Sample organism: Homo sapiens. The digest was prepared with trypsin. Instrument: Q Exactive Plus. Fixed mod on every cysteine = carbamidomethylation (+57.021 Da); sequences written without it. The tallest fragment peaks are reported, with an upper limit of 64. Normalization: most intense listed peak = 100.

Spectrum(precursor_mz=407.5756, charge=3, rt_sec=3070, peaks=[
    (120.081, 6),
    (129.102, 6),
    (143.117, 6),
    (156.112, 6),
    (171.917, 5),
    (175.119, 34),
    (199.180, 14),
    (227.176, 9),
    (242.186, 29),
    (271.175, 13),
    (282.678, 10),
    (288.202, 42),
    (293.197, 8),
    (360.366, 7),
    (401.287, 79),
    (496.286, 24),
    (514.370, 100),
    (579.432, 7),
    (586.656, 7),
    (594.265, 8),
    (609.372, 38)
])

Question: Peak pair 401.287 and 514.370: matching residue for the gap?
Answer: A residue mass of 113.084, that of leucine or isoleucine (L/I), matches the observed gap of 113.083.

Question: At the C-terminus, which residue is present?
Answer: R, that is, arginine.

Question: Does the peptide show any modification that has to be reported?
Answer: Modified: yes (phosphorylation on S3).

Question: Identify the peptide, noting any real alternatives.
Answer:
#1 KLS(+79.97)QGILIIR, probability 0.99

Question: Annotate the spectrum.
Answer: y1+ 175.119, y2+ 288.202, y3+ 401.287, y4+ 514.370, b2+ 242.186, b5+ 594.265, y2-NH3+ 271.175, b5-H3PO4+ 496.286, b6-H3PO4+ 609.372, internal IL-CO 199.180, internal IL 227.176

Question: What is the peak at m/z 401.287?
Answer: The peak at m/z 401.287 is the ion y3+, which here means the last 3 residues (IIR), charge 1+.

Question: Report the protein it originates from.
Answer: Probable splicing factor YJU2B (YJU2B, P13994), residues 38 to 47.